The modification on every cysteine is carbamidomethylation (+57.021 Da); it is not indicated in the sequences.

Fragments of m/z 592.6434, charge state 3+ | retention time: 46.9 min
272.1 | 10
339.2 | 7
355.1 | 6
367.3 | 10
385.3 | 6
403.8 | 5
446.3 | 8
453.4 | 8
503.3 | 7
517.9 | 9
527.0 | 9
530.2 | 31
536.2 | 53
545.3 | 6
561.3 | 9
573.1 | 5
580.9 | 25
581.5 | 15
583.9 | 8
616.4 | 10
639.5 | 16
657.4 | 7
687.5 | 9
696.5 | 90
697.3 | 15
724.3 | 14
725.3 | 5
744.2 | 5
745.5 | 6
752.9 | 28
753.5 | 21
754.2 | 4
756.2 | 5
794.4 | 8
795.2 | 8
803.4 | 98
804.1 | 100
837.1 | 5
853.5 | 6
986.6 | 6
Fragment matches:
446.3  y4
561.3  y5
724.3  y6
853.5  y7
545.3  y9++
639.5  y11++
696.5  y12++
752.9  y13++
803.4  y14++
536.2  y14+++
272.1  b3
385.3  b4
527.0  b10++
367.3  b4-H2O
403.8  b8-H2O++
453.4  b9-H2O++
517.9  b10-H2O++
687.5  b7 or y12-H2O++
794.4  b15++ or y14-H2O++
725.3  y6 13C
Assignment: GITINTSHVEYDSAVR[+14.0157]
ID confidence: fair, 65%
Other contenders: GITINTSHVEYD[+14.0157]SAVR, speculative, 25%
The site of the modification is ambiguous.

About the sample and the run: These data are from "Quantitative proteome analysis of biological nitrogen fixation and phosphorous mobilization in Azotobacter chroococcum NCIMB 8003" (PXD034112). The enzyme used for digestion was trypsin. Recorded with CID fragmentation (instrument: Orbitrap Fusion). Fragment masses are of low resolution, good to about 0.5 m/z.